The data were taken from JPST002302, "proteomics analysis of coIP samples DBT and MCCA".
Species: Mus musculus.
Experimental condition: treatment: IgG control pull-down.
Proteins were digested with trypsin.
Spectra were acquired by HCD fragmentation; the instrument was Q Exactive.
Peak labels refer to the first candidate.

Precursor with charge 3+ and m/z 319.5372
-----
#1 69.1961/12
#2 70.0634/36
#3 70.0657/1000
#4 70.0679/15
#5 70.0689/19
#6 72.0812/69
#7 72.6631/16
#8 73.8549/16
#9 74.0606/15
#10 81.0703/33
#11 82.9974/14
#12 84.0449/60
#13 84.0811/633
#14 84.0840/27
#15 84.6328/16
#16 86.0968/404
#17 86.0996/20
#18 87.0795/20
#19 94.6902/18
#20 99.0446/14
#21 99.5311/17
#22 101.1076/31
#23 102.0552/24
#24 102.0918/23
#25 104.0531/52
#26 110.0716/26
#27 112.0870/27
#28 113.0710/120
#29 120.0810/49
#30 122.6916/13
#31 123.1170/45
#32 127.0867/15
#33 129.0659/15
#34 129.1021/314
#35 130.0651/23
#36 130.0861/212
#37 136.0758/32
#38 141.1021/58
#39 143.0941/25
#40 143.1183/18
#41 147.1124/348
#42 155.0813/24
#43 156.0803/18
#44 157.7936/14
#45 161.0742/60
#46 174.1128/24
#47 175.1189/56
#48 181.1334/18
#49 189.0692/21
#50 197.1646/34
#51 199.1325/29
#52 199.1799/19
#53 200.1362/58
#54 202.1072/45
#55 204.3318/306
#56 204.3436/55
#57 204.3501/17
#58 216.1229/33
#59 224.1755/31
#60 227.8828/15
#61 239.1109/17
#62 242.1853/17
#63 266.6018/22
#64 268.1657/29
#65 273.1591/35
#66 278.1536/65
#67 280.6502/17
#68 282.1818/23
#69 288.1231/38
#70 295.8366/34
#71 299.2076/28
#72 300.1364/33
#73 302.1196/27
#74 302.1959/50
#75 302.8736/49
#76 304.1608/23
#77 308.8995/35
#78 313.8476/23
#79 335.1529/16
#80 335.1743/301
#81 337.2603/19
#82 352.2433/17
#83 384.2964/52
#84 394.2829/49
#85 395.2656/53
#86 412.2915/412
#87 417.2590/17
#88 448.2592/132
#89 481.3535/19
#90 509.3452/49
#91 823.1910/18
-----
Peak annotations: 70.0657 is immonium P; 74.0606 is y1(2+); 84.0811 is immonium K-NH3; 86.0968 is immonium L/I; 101.1076 is a1; 104.0531 is immonium M; 127.0867 is internal GP-CO; 129.1021 is y1-H2O; 130.0861 is y1-NH3; 147.1124 is y1; 155.0813 is internal GP; 161.0742 is internal GM-CO; 189.0692 is internal GM; 216.1229 is y4-NH3(2+); 224.1755 is b2-H2O; 242.1853 is b2; 268.1657 is internal LGP; 273.1591 is y5(2+); 278.1536 is y2; 335.1743 is y3; 337.2603 is b3-H2O; 384.2964 is a4; 394.2829 is b4-H2O; 395.2656 is b4-NH3; 412.2915 is b4; 448.2592 is y4; 509.3452 is b5
Sequences that fit:
1) KLLGPLGMK (secure, 98%)
Precursor error: +1.0 ppm | Intensity explained: 67% | Species: Mus musculus | Precursor neutral mass: 955.590 Da | Stretches of unproven order: K1-L2, L3-G4